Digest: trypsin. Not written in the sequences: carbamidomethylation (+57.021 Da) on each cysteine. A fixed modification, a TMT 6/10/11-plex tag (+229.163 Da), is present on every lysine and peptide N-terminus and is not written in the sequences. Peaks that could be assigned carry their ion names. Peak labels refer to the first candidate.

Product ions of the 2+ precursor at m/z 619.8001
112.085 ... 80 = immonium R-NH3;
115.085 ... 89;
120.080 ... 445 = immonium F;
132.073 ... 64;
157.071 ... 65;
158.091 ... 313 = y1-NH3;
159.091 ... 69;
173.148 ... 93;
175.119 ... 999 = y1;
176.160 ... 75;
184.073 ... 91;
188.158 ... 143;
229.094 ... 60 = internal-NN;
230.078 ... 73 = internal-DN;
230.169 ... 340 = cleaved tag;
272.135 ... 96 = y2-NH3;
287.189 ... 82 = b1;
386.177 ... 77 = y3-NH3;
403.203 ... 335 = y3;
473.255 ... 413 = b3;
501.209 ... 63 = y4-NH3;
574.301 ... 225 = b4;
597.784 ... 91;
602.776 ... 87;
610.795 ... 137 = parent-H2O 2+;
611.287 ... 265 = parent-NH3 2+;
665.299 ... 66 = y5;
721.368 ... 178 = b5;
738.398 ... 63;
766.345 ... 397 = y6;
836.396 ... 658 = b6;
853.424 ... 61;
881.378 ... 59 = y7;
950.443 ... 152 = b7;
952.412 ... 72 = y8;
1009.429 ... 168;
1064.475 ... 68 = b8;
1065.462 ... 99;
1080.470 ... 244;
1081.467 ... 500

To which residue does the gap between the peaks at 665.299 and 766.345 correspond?
The two peaks differ by 101.046; this matches threonine (T), residue mass 101.048.

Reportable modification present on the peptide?
No reportable modification.

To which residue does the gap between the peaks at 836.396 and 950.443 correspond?
The gap equals 114.047 and corresponds to asparagine (N), which has a residue mass of 114.043.

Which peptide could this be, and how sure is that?
GADTFDNNR, 0.99

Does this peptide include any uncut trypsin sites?
No, none.

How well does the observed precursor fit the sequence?
The computed m/z is 619.8018; the error is therefore -2.7 ppm.